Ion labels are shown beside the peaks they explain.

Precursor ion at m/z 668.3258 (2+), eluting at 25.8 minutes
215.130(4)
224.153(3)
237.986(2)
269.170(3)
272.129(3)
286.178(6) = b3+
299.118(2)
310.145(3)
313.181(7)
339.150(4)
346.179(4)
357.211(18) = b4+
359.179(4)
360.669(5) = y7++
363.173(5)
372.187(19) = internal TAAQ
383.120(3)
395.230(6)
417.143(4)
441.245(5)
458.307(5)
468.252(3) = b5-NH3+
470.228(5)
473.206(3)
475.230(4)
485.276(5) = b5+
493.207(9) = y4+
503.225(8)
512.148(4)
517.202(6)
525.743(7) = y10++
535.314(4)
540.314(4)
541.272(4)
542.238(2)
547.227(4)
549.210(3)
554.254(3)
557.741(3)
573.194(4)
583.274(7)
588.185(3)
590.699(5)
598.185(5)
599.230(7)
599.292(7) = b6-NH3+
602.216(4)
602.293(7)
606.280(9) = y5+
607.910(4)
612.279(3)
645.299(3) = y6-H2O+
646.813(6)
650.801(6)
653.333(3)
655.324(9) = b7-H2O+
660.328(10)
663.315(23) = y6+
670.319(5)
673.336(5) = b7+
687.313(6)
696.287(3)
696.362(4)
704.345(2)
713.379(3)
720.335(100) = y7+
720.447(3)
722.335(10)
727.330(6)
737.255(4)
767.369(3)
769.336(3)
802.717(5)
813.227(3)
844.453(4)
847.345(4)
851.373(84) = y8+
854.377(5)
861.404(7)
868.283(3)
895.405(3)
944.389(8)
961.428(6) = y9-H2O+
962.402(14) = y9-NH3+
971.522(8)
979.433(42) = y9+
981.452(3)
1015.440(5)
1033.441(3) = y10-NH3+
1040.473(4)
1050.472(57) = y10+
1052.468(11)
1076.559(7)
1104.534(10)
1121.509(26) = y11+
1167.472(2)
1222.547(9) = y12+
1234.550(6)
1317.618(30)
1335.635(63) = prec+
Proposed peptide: LTAAQMGGLEC(+57.02)GK - 0.99
Modified residues: carbamidomethylation on C11; Calculated monoisotopic mass: 1334.6323 Da; Bond coverage: 9 of 12; Precursor neutral mass: 1334.637 Da

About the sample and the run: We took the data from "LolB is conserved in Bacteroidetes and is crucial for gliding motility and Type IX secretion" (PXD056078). Source species: Flavobacterium johnsoniae. Peptides were generated by digestion with trypsin. The mass spectrometer used for acquisition was timsTOF Pro.